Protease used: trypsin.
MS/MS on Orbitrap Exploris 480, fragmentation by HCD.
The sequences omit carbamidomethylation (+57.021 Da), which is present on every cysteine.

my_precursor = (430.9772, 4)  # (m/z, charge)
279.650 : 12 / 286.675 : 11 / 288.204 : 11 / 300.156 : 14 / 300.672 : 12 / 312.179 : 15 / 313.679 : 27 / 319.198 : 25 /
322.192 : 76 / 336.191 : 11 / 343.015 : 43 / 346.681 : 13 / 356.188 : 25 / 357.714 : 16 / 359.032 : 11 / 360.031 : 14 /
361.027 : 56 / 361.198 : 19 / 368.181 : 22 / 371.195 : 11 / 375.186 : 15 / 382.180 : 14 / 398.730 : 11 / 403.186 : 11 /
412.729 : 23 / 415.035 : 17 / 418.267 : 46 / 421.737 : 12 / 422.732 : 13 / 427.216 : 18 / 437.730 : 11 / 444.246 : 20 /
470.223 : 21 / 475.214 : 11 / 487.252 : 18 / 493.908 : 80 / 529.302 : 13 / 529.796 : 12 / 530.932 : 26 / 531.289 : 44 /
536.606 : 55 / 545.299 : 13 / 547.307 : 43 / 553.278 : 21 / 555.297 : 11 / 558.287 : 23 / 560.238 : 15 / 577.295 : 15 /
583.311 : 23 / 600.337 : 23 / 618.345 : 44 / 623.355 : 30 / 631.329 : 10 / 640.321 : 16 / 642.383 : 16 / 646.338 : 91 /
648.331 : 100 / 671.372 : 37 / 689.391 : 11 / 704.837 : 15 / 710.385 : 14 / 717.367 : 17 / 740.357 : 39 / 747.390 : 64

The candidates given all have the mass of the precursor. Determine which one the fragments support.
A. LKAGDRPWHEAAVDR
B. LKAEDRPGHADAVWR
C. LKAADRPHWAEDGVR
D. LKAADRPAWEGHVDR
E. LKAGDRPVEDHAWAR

Option B, LKAEDRPGHADAVWR. Tally of matched b and y ions: 7 for A, 10 for B, 5 for C, 5 for D and 7 for E.

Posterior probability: 0.99
Assignments: y5+ = 646.338; y13+++ = 493.908; y14+++ = 536.606; y13++ = 740.357; y12+++ = 470.223; y2+ = 361.198; y11+++ = 427.216; y6+ = 717.367; y11++ = 640.321; y12++ = 704.837